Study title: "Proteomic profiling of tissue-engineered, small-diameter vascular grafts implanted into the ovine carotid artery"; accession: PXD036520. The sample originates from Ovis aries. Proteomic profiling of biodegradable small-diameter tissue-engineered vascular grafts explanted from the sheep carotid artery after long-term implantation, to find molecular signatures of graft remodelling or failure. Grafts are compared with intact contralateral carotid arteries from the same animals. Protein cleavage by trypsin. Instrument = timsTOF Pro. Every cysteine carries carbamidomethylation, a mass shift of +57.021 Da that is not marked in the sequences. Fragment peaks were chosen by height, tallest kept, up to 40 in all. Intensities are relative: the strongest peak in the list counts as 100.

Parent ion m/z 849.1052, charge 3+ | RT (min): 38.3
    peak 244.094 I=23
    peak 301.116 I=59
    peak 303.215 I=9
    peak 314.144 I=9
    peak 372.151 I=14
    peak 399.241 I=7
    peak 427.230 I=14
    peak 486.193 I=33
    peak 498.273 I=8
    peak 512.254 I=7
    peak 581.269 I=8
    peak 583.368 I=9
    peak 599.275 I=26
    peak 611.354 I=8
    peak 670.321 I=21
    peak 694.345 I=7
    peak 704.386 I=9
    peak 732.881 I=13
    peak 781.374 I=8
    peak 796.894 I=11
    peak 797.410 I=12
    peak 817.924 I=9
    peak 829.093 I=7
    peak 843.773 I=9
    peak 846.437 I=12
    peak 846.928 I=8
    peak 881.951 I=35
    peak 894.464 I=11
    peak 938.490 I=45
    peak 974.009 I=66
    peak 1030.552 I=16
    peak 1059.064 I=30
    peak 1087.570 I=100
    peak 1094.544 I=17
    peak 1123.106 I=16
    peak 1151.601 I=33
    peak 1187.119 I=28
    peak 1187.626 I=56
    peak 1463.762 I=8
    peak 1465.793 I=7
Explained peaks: 303.215 (y2 +RK), 694.345 (y5 +FED), 781.374 (y6 +S), 894.464 (y7 +I), 512.254 (y8++ +E), 1094.544 (y9 +A), 1463.762 (y13), 796.894 (y14++ +E), 846.437 (y15++ +V), 881.951 (y16++ +A), 938.490 (y17++ +I), 974.009 (y18++ +A), 1030.552 (y19++ +L), 1059.064 (y20++ +G), 1087.570 (y21++ +G), 1123.106 (y22++ +A), 1151.601 (y23++ +G), 1187.119 (y24++ +A), 244.094 (b2 +[Carbamyl]-EA), 301.116 (b3 +G), 372.151 (b4 +A), 486.193 (b6 +GG), 599.275 (b7 +L), 670.321 (b8 +A), 581.269 (b7-H2O), 1187.626 (y24++ iso1)
Best match: [Carbamyl]-EAGAGGLAIAVEGPSKAEISFEDRK (90%)
Mods: carbamylation on the N-terminus; Chemical formula: C109H177N31O39; Calculated monoisotopic mass: 2544.2820 Da; Precursor error: +4.6 ppm; Share of listed intensity explained: 84%; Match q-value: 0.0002